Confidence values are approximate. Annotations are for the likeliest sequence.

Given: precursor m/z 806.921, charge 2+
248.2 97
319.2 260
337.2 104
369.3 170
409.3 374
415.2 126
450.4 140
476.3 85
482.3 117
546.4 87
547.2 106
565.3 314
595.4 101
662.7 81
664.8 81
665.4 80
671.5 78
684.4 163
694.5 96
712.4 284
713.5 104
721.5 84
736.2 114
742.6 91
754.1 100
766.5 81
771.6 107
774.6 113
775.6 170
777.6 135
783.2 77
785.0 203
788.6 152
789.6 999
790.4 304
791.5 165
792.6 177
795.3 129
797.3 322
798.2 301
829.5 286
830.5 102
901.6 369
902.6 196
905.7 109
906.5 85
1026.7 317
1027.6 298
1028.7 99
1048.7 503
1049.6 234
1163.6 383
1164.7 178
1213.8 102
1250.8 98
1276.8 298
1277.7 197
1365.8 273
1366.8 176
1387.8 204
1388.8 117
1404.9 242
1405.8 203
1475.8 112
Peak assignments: 1048.7: y9, 1163.6: y10, 901.6: y8, 565.3: b5, 1276.8: y11, 712.4: b6, 1365.8: b12, 319.2: b3-H2O, 1404.9: y12, 1049.6: y9 13C, 1387.8: y12-NH3, 1405.8: y12 13C, 1277.7: y11 13C, 902.6: y8 13C, 1164.7: y10 13C, 792.6: b7-NH3, 1366.8: b12 13C, 684.4: a6, 450.4: b4, 1388.8: y12-NH3 13C, 1475.8: y13, 713.5: b6 13C, 337.2: b3, 1250.8: b11, 248.2: y2, 476.3: y4
Suggested sequence: HAQIDFPNTLLDTK
How sure: 99%
Chemical formula: C72H113N19O23
Theoretical neutral mass: 1611.8257 Da
Explained intensity: 46%
Cleavages seen: 9 of 13
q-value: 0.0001
Measured neutral mass: 1611.827 Da
Order taken from the database: P7-L10, T13-K14

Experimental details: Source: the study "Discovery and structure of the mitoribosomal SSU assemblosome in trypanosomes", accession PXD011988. Sample from Trypanosoma brucei brucei TREU927. Reduction (TCEP), alkylation (iodoacetamide), Lys-C and trypsin digestion, Sep-Pak tC18 cleanup; LC-MS/MS on LTQ Orbitrap Elite, 120,000 resolution MS1, ion trap fragmentation. Experimental condition: strain: TREU927; material: affinity-purified mitoribosomal small subunit assembly intermediate. Peptides were generated by digestion with trypsin. Acquisition was done on LTQ Orbitrap Elite. Fragments were measured at unit resolution, so match them within 0.5 m/z.